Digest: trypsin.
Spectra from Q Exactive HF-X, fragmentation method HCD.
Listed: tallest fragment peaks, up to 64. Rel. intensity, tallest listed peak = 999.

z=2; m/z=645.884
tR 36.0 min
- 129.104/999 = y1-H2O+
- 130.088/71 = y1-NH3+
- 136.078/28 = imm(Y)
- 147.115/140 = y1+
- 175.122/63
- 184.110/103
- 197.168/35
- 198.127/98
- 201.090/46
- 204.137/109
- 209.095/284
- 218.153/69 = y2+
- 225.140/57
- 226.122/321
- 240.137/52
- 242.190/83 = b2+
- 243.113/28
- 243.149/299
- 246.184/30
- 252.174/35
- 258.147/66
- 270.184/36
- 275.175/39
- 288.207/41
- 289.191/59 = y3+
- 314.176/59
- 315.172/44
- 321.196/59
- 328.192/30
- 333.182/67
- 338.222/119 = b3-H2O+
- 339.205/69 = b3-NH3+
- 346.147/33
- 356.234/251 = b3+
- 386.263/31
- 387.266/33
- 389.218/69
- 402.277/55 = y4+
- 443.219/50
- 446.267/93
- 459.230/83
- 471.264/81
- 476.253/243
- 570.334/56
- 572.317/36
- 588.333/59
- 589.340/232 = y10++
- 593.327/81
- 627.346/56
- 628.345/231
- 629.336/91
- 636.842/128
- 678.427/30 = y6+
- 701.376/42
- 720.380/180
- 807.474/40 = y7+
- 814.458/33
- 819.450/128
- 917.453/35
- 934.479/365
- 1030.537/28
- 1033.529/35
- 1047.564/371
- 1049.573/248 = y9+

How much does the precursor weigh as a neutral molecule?
1289.753 Da, from (m/z − 1.00728) × 2.

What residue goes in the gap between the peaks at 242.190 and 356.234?
The observed gap, 114.044, agrees with the residue mass of asparagine (N), 114.043.

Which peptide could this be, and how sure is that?
LKNQEYILAAK (almost certain, 99%)
Probable second peptide in the scan: NKLDVMISNQK [z=2] - b2+ 243.149, y2+ 275.175, y3+ 389.218, b4+ 471.264, y4+ 476.253, b5+ 570.334, b6+ 701.376, y6+ 720.380, b7+ 814.458, y7+ 819.450, y8+ 934.479, y9+ 1047.564